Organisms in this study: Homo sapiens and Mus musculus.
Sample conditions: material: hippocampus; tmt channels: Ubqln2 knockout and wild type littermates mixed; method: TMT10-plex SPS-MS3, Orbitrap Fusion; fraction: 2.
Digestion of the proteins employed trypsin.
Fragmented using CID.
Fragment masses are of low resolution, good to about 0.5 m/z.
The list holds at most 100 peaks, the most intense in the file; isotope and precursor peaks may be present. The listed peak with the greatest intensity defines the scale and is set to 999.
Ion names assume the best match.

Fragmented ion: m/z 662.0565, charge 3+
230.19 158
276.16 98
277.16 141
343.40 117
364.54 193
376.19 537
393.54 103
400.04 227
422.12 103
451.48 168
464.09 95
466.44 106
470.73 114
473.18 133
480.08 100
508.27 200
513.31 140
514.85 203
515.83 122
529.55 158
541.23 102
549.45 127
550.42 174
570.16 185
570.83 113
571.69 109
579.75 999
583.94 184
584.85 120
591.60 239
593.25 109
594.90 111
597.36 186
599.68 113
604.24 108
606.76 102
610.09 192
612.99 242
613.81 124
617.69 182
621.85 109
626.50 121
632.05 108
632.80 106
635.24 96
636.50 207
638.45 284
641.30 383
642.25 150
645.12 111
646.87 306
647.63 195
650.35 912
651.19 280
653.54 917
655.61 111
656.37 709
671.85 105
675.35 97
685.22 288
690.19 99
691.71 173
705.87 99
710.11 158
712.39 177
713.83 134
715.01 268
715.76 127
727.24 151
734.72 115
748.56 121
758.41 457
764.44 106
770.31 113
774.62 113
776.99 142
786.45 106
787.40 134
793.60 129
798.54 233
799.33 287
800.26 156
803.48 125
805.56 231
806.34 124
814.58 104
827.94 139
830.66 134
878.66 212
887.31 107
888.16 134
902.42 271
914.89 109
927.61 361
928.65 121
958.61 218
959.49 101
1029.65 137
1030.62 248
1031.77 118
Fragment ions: 376.19: y1 +K(+229.16), 513.31: y2 +H, 786.45: y5 +TN(+0.98)G, 958.61: y7 +AT, 798.54: b6, 927.61: b7 +E, 549.45: b9++ +VA, 650.35: b11++ +TT, 641.30: b11-H2O++, 343.40: b1 or y4++, 656.37: p-H2O+++, 928.65: b7 isotope, 959.49: y7 isotope
Peptide call: (+229.16)-ILTGLAEVATTN(+0.98)GHK(+229.16) (secure)
Modified residues: a TMT 6/10/11-plex tag on the N-terminus, deamidation on N12 and a TMT 6/10/11-plex tag on K15
Chemical formula: C82[13C]8H152N20[15N]2O27
Explained intensity: 21%
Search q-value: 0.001
Protein match: E3 ubiquitin-protein ligase HACE1 (Hace1, Q3U0D9)
Protein positions: 291-305
Protein's organism: Mus musculus